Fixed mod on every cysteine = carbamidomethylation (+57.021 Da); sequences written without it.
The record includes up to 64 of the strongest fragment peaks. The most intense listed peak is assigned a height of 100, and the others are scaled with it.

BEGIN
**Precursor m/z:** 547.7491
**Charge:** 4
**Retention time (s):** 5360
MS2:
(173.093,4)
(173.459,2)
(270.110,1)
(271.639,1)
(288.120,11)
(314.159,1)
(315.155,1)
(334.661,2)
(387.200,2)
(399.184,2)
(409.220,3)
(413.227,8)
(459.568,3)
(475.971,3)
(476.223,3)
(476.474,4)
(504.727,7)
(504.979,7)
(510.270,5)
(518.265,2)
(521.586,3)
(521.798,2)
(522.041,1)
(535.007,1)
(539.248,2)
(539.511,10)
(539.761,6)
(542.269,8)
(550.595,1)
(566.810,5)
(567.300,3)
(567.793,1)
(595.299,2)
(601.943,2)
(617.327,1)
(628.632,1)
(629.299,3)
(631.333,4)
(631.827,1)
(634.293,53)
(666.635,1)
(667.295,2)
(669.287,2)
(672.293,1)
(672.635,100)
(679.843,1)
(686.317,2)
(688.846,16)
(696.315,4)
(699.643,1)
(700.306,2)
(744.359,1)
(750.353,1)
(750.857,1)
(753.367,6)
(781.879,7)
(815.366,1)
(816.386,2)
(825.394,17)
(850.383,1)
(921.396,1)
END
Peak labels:
387.200: y3
601.943: y14^3
634.293: y15^3
475.971: y15^4
672.635: y16^3
504.727: y16^4
696.315: y17^3
173.093: b2
288.120: b3
270.110: b3-H2O
476.223: y15^4+i
476.474: y15^4+2i
504.979: y16^4+i
Candidate: TADPCCYGHTQFHLIPDR - 80%
Measured neutral mass: 2186.967 Da

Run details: The sample was sourced from Mus musculus. Sample details: run type: fraction series; strain: C57BL/6; material: cerebellum; extract: synaptosome fraction; treatment: DSSO cross-linking; fraction: SCX fraction 19. Proteolysis was carried out with trypsin. Fragmentation by CID; spectra measured on LTQ Orbitrap Elite.